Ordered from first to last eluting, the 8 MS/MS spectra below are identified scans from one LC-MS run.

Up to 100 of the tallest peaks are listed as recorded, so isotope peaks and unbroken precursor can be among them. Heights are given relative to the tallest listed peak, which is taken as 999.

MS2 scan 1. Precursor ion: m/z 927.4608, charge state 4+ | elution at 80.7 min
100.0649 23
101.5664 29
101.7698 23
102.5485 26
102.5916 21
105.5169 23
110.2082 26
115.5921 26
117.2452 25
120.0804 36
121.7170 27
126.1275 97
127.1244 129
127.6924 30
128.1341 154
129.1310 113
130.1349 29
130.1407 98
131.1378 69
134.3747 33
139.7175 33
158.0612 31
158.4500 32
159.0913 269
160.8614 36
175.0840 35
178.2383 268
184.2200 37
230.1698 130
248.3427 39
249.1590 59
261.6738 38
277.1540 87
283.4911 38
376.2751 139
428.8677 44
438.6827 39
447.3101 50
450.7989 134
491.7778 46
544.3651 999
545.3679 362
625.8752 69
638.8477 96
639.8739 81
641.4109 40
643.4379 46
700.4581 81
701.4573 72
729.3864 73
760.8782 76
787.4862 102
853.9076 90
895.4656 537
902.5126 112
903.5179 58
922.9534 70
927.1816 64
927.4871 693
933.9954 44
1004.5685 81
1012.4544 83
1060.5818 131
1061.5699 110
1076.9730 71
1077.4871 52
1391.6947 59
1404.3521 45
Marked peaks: 376.28 y1, 447.31 y2, 544.37 y3, 641.41 y4, 638.85 y10(2+), 1391.69 y11, 760.88 y12(2+), 853.91 y14(2+), 1012.45 y17(2+), 1076.97 y18(2+), 450.80 b4(2+), 639.87 b7(2+), 934.00 b12-H2O(2+), 922.95 precursor-NH3(4+), 120.08 immonium F, 230.17 cleaved tag, 126.13 tag reporter, 127.12 tag reporter, 128.13 tag reporter, 129.13 tag reporter, 130.13 tag reporter, 130.14 tag reporter, 131.14 tag reporter, 545.37 y3 M+1
Candidate peptides:
1) [TMT6plex]-K[TMT6plex]VVDYSQFQESDDADEDYGRDSGPPAK[TMT6plex] via the M+1 peak (strong, 90%)
PTMs: a TMT 6/10/11-plex tag on the N-terminus, a TMT 6/10/11-plex tag on K1 and a TMT 6/10/11-plex tag on K27; Backbone bonds with an ion: 12 of 26; Organism: Felis catus

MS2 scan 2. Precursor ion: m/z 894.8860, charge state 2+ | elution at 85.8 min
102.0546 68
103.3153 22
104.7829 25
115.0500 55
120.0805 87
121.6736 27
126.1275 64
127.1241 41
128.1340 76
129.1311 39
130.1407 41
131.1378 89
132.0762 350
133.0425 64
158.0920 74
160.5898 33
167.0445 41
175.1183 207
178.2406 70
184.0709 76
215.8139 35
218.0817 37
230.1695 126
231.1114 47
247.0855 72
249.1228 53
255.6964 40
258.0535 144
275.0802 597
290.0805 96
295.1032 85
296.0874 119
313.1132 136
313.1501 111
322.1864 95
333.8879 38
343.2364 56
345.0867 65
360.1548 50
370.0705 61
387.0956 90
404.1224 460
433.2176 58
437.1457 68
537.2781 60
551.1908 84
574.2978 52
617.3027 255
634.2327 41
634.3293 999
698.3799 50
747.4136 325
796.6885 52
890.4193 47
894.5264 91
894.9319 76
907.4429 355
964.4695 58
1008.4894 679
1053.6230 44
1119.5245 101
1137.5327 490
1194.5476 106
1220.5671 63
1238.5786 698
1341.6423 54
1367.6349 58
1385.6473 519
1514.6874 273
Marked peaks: 175.12 y1, 322.19 y2, 537.28 y4, 634.33 y5, 747.41 y6, 907.44 y7, 1008.49 y8, 1137.53 y9, 1238.58 y10, 1385.65 y11, 1514.69 y12, 275.08 b2, 404.12 b3, 551.19 b4, 158.09 y1-NH3, 433.22 y3-NH3, 617.30 y5-NH3, 890.42 y7-NH3, 1119.52 y9-H2O, 1220.57 y10-H2O, 1367.63 y11-H2O, 258.05 b2-NH3, 387.10 b3-NH3, 634.23 b5-H2O, 247.09 a2, 231.11 FT-H2O internal, 249.12 FT internal, 290.08 C[Carbamidomethyl]E internal, 313.15 PSQ internal, 437.15 C[Carbamidomethyl]EF internal, 102.05 immonium E, 120.08 immonium F, 133.04 immonium C(cam), 126.13 tag reporter, 127.12 tag reporter, 128.13 tag reporter, 129.13 tag reporter, 130.14 tag reporter, 131.14 tag reporter
Candidate peptides:
1) NC[Carbamidomethyl]EFTETC[Carbamidomethyl]LPSQFR (very strong, 99%)
PTMs: carbamidomethylation on C2 and carbamidomethylation on C8; Backbone bonds with an ion: 11 of 13; Organism: Felis catus

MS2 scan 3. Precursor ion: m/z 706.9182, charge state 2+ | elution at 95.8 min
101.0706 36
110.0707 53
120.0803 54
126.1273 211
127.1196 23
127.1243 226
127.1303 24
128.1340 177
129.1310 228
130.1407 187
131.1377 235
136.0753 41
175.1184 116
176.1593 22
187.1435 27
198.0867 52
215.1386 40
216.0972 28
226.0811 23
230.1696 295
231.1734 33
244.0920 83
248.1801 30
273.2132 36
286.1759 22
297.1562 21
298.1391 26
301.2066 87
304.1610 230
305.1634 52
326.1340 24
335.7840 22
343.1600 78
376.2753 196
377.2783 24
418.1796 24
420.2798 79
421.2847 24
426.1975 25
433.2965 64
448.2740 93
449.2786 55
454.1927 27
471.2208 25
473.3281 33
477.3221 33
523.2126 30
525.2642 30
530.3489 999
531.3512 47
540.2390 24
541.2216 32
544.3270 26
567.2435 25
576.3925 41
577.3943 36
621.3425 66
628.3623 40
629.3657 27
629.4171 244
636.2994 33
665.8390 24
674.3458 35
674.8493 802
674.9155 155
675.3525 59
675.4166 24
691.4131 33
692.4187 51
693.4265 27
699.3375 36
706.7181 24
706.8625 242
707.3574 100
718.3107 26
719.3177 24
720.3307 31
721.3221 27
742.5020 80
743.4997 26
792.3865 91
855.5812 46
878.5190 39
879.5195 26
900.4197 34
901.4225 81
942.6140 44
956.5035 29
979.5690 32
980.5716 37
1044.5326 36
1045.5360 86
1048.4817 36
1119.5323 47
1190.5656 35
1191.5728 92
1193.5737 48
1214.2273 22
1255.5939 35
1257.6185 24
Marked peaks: 376.28 y1, 433.30 y2, 530.35 y3, 629.42 y4, 742.50 y5, 855.58 y6, 942.61 y7, 244.09 b2, 343.16 b3, 471.22 b4, 226.08 b2-H2O, 326.13 b3-NH3, 454.19 b4-NH3, 540.24 b5-H2O, 541.22 b5-NH3, 101.07 a1, 216.10 a2, 230.17 cleaved tag, 126.13 tag reporter, 127.12 tag reporter, 127.12 tag reporter, 127.13 tag reporter, 128.13 tag reporter, 129.13 tag reporter, 130.14 tag reporter, 131.14 tag reporter, 231.17 cleaved tag M+1, 377.28 y1 M+1, 531.35 y3 M+1, 743.50 y5 M+1
Candidate peptides:
1) QDVQSLLVPGK[TMT6plex] (very strong, 99%)
PTMs: a TMT 6/10/11-plex tag on K11; Backbone bonds with an ion: 9 of 10; Organism: Felis catus

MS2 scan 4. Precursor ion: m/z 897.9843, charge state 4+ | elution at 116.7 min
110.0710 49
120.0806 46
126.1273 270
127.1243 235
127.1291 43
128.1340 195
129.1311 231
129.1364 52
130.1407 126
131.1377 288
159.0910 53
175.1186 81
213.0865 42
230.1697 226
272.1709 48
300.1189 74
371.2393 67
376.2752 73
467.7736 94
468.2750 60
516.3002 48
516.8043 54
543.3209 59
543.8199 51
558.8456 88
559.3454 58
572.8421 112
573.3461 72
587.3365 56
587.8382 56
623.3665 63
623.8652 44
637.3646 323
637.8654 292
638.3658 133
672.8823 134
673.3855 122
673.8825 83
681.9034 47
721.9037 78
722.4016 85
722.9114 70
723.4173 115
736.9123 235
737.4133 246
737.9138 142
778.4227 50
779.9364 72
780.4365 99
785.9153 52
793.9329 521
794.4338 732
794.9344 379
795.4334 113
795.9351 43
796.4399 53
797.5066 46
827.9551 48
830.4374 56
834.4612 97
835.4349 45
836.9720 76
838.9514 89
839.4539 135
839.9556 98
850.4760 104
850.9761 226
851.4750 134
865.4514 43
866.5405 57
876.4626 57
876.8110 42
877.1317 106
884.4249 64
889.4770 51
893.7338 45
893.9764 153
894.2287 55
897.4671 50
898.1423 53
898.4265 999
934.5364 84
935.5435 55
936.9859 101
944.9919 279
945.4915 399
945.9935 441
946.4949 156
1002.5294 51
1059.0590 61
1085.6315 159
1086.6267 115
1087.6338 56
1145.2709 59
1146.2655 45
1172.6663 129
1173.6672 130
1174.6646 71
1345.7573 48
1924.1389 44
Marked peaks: 175.12 y1, 371.24 y3, 1085.63 y7, 543.32 y7(2+), 1172.67 y8, 721.90 y11(2+), 838.95 y13(2+), 944.99 y15(2+), 934.54 b4, 467.77 b4(2+), 516.30 b5(2+), 572.84 b6(2+), 637.36 b7(2+), 672.88 b8(2+), 736.91 b9(2+), 793.93 b10(2+), 850.48 b11(2+), 830.44 y13-NH3(2+), 300.12 PDS internal, 120.08 immonium F, 230.17 cleaved tag, 126.13 tag reporter, 127.12 tag reporter, 127.13 tag reporter, 128.13 tag reporter, 129.13 tag reporter, 129.14 tag reporter, 130.14 tag reporter, 131.14 tag reporter, 468.28 b4(2+) M+1, 516.80 b5(2+) M+1, 543.82 y7(2+) M+1, 573.35 b6(2+) M+1, 637.87 b7(2+) M+1, 638.37 b7(2+) M+2, 673.39 b8(2+) M+1, 673.88 b8(2+) M+2, 722.40 y11(2+) M+1, 737.41 b9(2+) M+1, 737.91 b9(2+) M+2, 794.43 b10(2+) M+1, 794.93 b10(2+) M+2, 795.43 b10(2+) M+3, 839.45 y13(2+) M+1, 839.96 y13(2+) M+2, 850.98 b11(2+) M+1, 851.48 b11(2+) M+2, 935.54 b4 M+1, 945.49 y15(2+) M+1, 945.99 y15(2+) M+2, 946.49 y15(2+) M+3, 1086.63 y7 M+1, 1087.63 y7 M+2, 1173.67 y8 M+1, 1174.66 y8 M+2
Candidate peptides:
1) [TMT6plex]-SMK[TMT6plex]EPLEAQNIPDSFGNVSPEMK[TMT6plex]PVR via the M+1 peak (very strong, 98%)
PTMs: a TMT 6/10/11-plex tag on the N-terminus, a TMT 6/10/11-plex tag on K3 and a TMT 6/10/11-plex tag on K23; Backbone bonds with an ion: 14 of 25; Organism: Felis catus

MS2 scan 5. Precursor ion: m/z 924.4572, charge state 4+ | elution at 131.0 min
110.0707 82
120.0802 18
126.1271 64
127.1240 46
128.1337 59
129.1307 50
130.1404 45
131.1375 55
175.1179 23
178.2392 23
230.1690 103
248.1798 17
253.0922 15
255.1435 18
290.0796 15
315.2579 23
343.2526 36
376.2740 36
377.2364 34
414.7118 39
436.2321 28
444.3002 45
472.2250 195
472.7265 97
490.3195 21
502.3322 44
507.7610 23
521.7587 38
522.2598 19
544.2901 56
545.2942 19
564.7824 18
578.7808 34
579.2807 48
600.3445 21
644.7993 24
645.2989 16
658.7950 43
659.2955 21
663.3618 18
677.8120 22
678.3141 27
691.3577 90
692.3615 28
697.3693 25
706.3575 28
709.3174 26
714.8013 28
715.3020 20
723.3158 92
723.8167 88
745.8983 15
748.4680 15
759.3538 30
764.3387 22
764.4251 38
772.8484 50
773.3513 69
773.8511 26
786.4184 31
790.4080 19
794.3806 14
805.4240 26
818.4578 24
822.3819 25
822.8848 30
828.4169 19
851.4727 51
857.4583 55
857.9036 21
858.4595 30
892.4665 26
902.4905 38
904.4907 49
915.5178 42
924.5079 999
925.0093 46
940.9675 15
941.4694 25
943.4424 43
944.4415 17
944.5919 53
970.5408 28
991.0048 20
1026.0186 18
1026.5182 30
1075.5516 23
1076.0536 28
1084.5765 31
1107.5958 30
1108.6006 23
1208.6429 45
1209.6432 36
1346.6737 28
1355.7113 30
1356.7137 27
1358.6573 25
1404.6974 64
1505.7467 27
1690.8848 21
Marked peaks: 175.12 y1, 600.34 y5, 786.42 y6, 857.46 y7, 970.54 y8, 1107.60 y9, 1208.64 y10, 1355.71 y11, 790.41 y13(2+), 940.97 y16(2+), 1026.02 y18(2+), 1075.55 y19(2+), 544.29 b3, 691.36 b4, 828.42 b5, 414.71 b5(2+), 943.44 b6, 472.23 b6(2+), 521.76 b7(2+), 578.78 b8(2+), 658.80 b9(2+), 723.32 b10(2+), 772.85 b11(2+), 822.38 b12(2+), 857.90 b13(2+), 255.14 y2-NH3, 714.80 b10-NH3(2+), 764.34 b11-NH3(2+), 663.36 a4, 253.09 HD internal, 290.08 C[Carbamidomethyl]E internal, 110.07 immonium H, 120.08 immonium F, 230.17 cleaved tag, 126.13 tag reporter, 127.12 tag reporter, 128.13 tag reporter, 129.13 tag reporter, 130.14 tag reporter, 131.14 tag reporter, 472.73 b6(2+) M+1, 522.26 b7(2+) M+1, 545.29 b3 M+1, 579.28 b8(2+) M+1, 659.30 b9(2+) M+1, 692.36 b4 M+1, 715.30 b10-NH3(2+) M+1, 723.82 b10(2+) M+1, 773.35 b11(2+) M+1, 773.85 b11(2+) M+2, 822.88 b12(2+) M+1, 858.46 y7 M+1, 941.47 y16(2+) M+1, 944.44 b6 M+1, 1026.52 y18(2+) M+1, 1076.05 y19(2+) M+1, 1108.60 y9 M+1, 1209.64 y10 M+1, 1356.71 y11 M+1
Candidate peptides:
1) [TMT6plex]-ANEFHDVNC[Carbamidomethyl]EVVAVSVDSHFTHLAWINTPR via the M+1 peak (very strong, 99%)
PTMs: a TMT 6/10/11-plex tag on the N-terminus and carbamidomethylation on C9; Backbone bonds with an ion: 21 of 29; Organism: Felis catus

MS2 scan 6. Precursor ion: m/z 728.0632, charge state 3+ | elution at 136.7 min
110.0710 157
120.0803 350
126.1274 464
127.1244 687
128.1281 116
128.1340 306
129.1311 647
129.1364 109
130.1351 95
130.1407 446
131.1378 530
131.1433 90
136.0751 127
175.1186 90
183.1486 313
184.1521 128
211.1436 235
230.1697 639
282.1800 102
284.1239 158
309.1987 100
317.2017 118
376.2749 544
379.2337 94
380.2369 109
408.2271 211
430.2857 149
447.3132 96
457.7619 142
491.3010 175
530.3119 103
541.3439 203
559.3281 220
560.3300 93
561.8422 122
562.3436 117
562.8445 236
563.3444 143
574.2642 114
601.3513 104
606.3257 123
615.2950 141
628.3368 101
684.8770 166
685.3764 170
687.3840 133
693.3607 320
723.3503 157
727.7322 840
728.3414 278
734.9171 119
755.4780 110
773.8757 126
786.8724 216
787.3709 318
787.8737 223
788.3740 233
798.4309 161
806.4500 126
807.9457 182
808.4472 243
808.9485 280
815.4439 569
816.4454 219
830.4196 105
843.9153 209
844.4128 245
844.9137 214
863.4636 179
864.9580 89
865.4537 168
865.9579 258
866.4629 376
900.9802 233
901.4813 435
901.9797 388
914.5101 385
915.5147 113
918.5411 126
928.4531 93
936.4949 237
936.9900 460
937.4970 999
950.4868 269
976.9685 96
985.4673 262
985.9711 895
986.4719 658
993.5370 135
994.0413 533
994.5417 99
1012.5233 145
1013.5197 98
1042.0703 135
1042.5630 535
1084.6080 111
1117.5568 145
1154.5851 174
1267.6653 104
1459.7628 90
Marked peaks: 376.27 y1, 491.30 y2, 606.33 y3, 693.36 y4, 806.45 y5, 863.46 y6, 950.49 y7, 1154.59 y9, 1267.67 y10, 317.20 b1, 430.29 b2, 559.33 b3, 687.38 b4, 815.44 b5, 914.51 b6, 1084.61 b8, 727.73 precursor(3+), 120.08 immonium F, 230.17 cleaved tag, 126.13 tag reporter, 127.12 tag reporter, 128.13 tag reporter, 128.13 tag reporter, 129.13 tag reporter, 129.14 tag reporter, 130.14 tag reporter, 130.14 tag reporter, 131.14 tag reporter, 131.14 tag reporter, 560.33 b3 M+1, 816.45 b5 M+1, 915.51 b6 M+1
Candidate peptides:
1) [TMT6plex]-SIEQQVIGFSGLSDDK[TMT6plex] via the M+1 peak (very strong, 99%)
PTMs: a TMT 6/10/11-plex tag on the N-terminus and a TMT 6/10/11-plex tag on K16; Backbone bonds with an ion: 15 of 15; Organism: Felis catus

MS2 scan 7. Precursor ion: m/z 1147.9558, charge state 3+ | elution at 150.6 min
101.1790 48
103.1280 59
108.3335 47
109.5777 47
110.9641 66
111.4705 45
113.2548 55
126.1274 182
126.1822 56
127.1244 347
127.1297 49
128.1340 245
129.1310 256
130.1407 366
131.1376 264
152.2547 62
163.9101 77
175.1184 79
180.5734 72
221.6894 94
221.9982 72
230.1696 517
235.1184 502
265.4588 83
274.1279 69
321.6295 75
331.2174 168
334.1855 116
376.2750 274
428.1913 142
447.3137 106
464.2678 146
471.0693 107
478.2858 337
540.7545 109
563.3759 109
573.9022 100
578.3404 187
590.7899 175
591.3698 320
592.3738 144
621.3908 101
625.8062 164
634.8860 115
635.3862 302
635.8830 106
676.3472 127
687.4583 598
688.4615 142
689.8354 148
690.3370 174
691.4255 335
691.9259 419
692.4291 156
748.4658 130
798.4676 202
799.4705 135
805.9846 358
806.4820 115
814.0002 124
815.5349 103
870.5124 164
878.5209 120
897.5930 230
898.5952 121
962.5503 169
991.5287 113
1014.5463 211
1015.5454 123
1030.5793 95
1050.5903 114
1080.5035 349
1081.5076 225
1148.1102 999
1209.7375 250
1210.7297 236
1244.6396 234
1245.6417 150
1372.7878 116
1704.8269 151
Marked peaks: 376.28 y1, 687.46 y4, 897.59 y6, 1209.74 y9, 1372.79 y10, 464.27 b2, 676.35 b4, 1080.50 b8, 334.19 PHV internal, 230.17 cleaved tag, 126.13 tag reporter, 127.12 tag reporter, 127.13 tag reporter, 128.13 tag reporter, 129.13 tag reporter, 130.14 tag reporter, 131.14 tag reporter, 688.46 y4 M+1, 898.60 y6 M+1, 1081.51 b8 M+1
Candidate peptides:
1) [TMT6plex]-FSPDTTSDVAAGMLIPHVYPNTPIPTLK[TMT6plex] via the M+1 peak (strong, 90%)
PTMs: a TMT 6/10/11-plex tag on the N-terminus and a TMT 6/10/11-plex tag on K28; Backbone bonds with an ion: 8 of 27; Organism: Felis catus

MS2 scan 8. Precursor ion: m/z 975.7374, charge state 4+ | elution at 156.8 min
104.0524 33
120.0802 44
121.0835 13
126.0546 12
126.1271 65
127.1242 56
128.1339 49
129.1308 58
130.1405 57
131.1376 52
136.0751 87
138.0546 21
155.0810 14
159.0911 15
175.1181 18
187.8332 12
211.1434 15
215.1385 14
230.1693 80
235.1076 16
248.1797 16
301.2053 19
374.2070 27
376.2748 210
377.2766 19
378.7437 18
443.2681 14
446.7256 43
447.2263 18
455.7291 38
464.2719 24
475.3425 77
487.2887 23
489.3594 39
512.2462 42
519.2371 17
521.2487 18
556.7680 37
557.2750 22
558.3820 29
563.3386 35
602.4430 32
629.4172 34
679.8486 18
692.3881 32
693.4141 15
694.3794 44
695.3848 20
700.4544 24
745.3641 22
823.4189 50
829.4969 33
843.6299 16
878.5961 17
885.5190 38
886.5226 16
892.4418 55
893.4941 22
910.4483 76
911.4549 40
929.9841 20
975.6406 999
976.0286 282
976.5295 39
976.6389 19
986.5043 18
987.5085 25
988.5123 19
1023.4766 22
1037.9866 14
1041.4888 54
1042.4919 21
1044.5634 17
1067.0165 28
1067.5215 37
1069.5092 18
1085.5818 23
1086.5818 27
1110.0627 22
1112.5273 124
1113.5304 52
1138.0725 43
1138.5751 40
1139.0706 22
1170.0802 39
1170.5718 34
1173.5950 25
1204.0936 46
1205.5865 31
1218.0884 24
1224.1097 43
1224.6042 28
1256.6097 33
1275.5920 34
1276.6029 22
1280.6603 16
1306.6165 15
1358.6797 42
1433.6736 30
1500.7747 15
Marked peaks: 376.27 y1, 475.34 y2, 693.41 y4, 893.49 y6, 1170.08 y19(2+), 1205.59 y20(2+), 301.21 b1, 464.27 b2, 563.34 b3, 694.38 b4, 823.42 b5, 910.45 b6, 1041.49 b7, 1112.53 b8, 1275.59 b9, 1067.02 b17(2+), 558.38 y3-CH4SO, 629.42 y4-CH4SO, 700.45 y5-CH4SO, 829.50 y6-CH4SO, 1138.07 y19-CH4SO(2+), 1173.60 y20-CH4SO(2+), 892.44 b6-H2O, 1023.48 b7-H2O, 155.08 PG internal, 215.14 LT internal, 235.11 AY internal, 104.05 immonium M, 120.08 immonium F, 136.08 immonium Y, 230.17 cleaved tag, 126.13 tag reporter, 127.12 tag reporter, 128.13 tag reporter, 129.13 tag reporter, 130.14 tag reporter, 131.14 tag reporter, 377.28 y1 M+1, 695.38 b4 M+1, 911.45 b6 M+1, 1042.49 b7 M+1, 1067.52 b17(2+) M+1, 1113.53 b8 M+1, 1138.58 y19-CH4SO(2+) M+1, 1139.07 y19-CH4SO(2+) M+2, 1170.57 y19(2+) M+1, 1276.60 b9 M+1
Candidate peptides:
1) [TMT6plex]-AYVMESMAYLTAGMLDRPGFPDC[Carbamidomethyl]SIEAAM[Oxidation]VK[TMT6plex] via the M+1 peak (strong, 90%)
PTMs: a TMT 6/10/11-plex tag on the N-terminus, carbamidomethylation on C23, oxidation on M29 and a TMT 6/10/11-plex tag on K31; Backbone bonds with an ion: 16 of 30; Organism: Felis catus

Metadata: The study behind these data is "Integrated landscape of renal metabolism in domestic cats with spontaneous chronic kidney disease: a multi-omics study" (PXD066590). The sample is from Felis catus. Recorded for this sample: material: kidney cortex. The digesting enzyme was trypsin. Spectrometer: Orbitrap Fusion Lumos.